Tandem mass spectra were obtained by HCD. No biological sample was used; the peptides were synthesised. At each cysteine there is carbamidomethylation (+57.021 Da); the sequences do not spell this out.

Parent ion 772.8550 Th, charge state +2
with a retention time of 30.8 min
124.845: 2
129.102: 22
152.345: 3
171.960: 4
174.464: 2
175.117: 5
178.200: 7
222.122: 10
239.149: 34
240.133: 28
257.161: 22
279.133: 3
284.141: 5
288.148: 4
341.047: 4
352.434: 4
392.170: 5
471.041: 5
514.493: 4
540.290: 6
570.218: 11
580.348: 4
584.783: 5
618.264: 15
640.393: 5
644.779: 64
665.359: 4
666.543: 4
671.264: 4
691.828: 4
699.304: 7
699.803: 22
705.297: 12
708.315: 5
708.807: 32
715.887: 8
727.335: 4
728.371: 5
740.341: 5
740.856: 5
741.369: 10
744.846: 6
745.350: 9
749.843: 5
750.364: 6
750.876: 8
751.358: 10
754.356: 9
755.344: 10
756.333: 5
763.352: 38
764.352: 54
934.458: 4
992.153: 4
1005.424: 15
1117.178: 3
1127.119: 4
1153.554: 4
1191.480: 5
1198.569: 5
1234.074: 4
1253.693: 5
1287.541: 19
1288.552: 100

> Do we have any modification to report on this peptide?
No, nothing to report.

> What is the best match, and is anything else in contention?
KQPWGGWSPEGCR (almost certain, 99%)

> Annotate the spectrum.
{"175.117": "y1+", "392.170": "y3+", "618.264": "y5+", "705.297": "y6+", "1005.424": "y9+", "1288.552": "y11+", "644.779": "y11++", "708.807": "y12++", "257.161": "b2+", "540.290": "b4+", "1153.554": "b10+", "699.803": "y12-H2O++", "239.149": "b2-H2O+", "240.133": "b2-NH3+", "764.352": "parent-NH3++", "284.141": "internal PW"}

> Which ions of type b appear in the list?
b2, b4 and b10.